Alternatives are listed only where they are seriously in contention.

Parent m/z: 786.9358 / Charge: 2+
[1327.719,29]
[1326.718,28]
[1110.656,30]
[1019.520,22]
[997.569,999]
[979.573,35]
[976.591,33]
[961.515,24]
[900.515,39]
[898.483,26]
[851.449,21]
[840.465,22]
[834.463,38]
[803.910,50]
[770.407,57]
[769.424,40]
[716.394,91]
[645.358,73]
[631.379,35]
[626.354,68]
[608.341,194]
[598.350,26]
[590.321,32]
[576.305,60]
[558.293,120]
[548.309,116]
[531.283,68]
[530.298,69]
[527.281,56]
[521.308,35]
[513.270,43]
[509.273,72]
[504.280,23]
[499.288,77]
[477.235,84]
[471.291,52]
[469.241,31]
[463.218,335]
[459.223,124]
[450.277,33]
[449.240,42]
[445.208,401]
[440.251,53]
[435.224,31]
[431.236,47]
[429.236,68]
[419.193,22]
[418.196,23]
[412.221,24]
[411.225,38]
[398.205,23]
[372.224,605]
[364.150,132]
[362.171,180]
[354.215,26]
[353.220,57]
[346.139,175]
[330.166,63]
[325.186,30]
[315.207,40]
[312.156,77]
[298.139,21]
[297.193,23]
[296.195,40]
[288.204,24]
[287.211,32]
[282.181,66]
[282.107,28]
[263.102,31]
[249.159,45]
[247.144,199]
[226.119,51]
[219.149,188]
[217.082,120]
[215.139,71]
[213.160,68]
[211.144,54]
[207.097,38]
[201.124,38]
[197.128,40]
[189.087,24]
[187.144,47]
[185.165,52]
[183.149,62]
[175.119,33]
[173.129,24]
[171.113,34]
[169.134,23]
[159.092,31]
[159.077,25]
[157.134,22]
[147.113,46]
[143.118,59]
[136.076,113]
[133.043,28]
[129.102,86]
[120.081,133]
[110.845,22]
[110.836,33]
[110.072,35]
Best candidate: VFDTIPLAASSVPGAK (confidence 99%)
Modifications: none
Elemental formula: C72H117N17O22
Theoretical neutral mass: 1571.8559 Da
Precursor mass error: +0.7 ppm
Bond coverage: 10 of 15
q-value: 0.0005
From protein: 3-hydroxyisobutyrate dehydrogenase (PSYICH_LOCUS6988, A0A9P0GDR8)
Location: 46-61
Organism: Psylliodes chrysocephalus
Precursor neutral mass: 1571.857 Da
Fragment assignments: y1 +K = 147.113, y4 +PGA = 372.224, y5 +V = 471.291, y7 +SS = 645.358, y8 +A = 716.394, y10 +LA = 900.515, y11 +P = 997.569, y11^2+ = 499.288, y12 +I = 1110.656, y14 +DT = 1326.718, b2 +VF = 247.144, b3 +D = 362.171, b4 +T = 463.218, b5 +I = 576.305, y1-H2O = 129.102, y2-NH3 = 201.124, y4-H2O = 354.215, y9-H2O = 769.424, y9-NH3 = 770.407, b4-H2O = 445.208, b5-H2O = 558.293, a2 = 219.149, a4 = 435.224, a5 = 548.309, int. AS = 159.077, int. VP-CO = 169.134, int. IP-CO = 183.149, int. TI-CO = 187.144, int. DT-CO = 189.087, int. VP = 197.128, int. IP = 211.144, int. TI = 215.139, int. DT = 217.082, int. PGA = 226.119, int. FD = 263.102, int. PLA = 282.181, int. DTI-H2O = 312.156, int. VPGA = 325.186, int. DTI = 330.166, int. FDT-H2O = 346.139, int. PLAA = 353.220, int. FDT = 364.150, int. PLAAS = 440.251, int. FDTI = 477.235, int. PLAASS = 527.281, imm F = 120.081, y14 iso1 = 1327.719

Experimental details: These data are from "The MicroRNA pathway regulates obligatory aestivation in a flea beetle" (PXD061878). Sample from Psylliodes chrysocephalus. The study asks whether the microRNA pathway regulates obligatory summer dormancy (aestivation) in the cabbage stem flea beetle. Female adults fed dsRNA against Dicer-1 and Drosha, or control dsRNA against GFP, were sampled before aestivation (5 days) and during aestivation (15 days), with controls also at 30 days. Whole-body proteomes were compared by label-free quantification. Conditions of this sample: material: whole body, adult females (pool of 4). Digestion: trypsin. Instrument and fragmentation method: Q Exactive, HCD.